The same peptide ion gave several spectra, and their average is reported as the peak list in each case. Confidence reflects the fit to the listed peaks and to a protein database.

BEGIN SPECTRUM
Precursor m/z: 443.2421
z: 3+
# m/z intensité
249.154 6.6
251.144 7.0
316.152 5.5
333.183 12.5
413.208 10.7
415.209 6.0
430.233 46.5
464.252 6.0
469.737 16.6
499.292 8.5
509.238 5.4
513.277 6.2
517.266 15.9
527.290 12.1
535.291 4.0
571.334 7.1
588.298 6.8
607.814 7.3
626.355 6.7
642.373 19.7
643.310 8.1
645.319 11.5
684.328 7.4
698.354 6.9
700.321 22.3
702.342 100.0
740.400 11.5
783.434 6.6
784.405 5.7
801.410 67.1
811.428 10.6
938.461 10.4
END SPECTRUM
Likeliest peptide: LYLHVGGASPSAR
Match probability: 0.99
Mods: none; Molecular formula: C59H94N18O17; Calculated monoisotopic mass: 1326.7044 Da; Explained intensity: 81%; Bond coverage: 9 of 12
Fragment annotation: 702.342 y8, 801.410 y9, 430.233 y4, 469.737 y10++, 517.266 y5, 333.183 y3, 527.290 b4, 645.319 y7, 740.400 b7, 413.208 y4-NH3, 811.428 b8, 938.461 y10, 499.292 a4, 684.328 y8-H2O, 607.814 y12++, 251.144 internal-LH, 588.298 y6, 626.355 b5, 249.154 a2, 783.434 a8, 513.277 internal-YLHV, 316.152 y3-NH3

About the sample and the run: The sample under study is from Zea mays. Fragmentation was done with CID.